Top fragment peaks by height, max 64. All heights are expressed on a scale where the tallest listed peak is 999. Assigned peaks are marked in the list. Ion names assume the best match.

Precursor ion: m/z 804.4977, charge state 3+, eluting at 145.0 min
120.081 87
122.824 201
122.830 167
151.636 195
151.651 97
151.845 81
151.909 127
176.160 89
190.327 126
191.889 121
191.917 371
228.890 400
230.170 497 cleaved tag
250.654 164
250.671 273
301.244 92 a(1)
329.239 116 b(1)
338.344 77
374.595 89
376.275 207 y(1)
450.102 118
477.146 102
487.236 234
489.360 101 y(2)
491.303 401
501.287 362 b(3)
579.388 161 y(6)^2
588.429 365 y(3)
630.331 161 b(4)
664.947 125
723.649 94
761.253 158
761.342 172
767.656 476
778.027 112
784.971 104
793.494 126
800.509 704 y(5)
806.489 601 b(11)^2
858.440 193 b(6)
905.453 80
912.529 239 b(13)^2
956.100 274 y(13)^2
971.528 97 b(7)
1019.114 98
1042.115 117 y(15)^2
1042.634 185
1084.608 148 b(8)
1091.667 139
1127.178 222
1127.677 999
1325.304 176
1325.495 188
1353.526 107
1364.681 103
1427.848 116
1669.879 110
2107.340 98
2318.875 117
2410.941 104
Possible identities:
1. [TMT6plex]-VGDEVEIIGLK[TMT6plex]PDVLK[TMT6plex] - very high
Mods: a TMT 6/10/11-plex tag on the N-terminus, a TMT 6/10/11-plex tag on K11 and a TMT 6/10/11-plex tag on K16; Molecular formula: C102[13C]12H194N21[15N]3O31; Monoisotopic mass: 2410.4655 Da; Error: +2.4 ppm; Cleavages seen: 11 of 15; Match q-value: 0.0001

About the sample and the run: Organism(s): Lacticaseibacillus rhamnosus. Recorded for this sample: strain: BS-Pro-8 (KCTC 15876BP); material: bacterial vesicles (extracellular vesicles and cell-derived vesicles, pooled); method: TMT 6-plex, nano-LC C18, Orbitrap Exploris 480; tmt channels: extracellular vesicles and cell-derived vesicles. Digestion was done with trypsin. Precursor fragmentation: HCD.